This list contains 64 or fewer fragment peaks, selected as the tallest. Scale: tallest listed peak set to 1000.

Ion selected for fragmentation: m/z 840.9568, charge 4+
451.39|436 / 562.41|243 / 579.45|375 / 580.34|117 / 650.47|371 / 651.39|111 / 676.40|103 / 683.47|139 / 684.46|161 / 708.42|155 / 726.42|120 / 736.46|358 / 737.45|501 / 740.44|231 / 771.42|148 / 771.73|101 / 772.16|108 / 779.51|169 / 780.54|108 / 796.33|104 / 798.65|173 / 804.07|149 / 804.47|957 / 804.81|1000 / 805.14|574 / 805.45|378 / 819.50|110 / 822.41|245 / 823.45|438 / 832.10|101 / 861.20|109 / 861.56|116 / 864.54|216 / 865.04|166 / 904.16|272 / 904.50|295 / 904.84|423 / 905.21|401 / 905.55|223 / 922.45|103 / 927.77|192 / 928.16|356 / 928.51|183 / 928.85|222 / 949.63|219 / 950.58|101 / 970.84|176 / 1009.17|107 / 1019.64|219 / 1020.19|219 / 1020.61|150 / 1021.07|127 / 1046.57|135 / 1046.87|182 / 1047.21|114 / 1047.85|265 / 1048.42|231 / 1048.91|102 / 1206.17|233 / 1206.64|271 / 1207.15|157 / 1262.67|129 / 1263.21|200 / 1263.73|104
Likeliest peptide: [iTRAQ8plex]-N[Deamidated]GFIQSLK[iTRAQ8plex]DDPSQSANVLGEAQK[iTRAQ8plex] with an M+1 precursor (0.60); [iTRAQ8plex]-N[Deamidated]GFIQSLK[iTRAQ8plex]DDPSQSAN[Deamidated]VLGEAQK[iTRAQ8plex] (0.10); [iTRAQ8plex]-N[Deamidated]GFIQSLK[iTRAQ8plex]DDPSQ[Deamidated]SANVLGEAQK[iTRAQ8plex] (0.10)
Precursor neutral mass: 3359.798 Da (M+1 peak)
Marked peaks (top candidate):
mz,ion
451.39,y1+
562.41,y2-NH3+
579.45,y2+
580.34,y2+ iso1
650.47,y3+
651.39,y3+ iso1
737.45,b4+
779.51,y4+
780.54,y4+ iso1
819.50,y5-NH3+
864.54,b10++
904.16,b11-H2O++
949.63,y6+
950.58,y6+ iso1
1206.17,b17++
1262.67,b18++

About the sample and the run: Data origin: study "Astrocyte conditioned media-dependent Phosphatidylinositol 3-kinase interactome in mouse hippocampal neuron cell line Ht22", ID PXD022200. The origin of the sample is Mus musculus. Recorded for this sample: strain: Ht22; material: cells; extract: PI3K p85 immunoprecipitate; mixed channels: astrocyte conditioned media x3, cell-free media x3, blocking-peptide negative control. The protein sample was treated with trypsin for digestion. Note that the data were acquired on Orbitrap Fusion with CID fragmentation. Expect fragment mass errors of up to 0.5 m/z.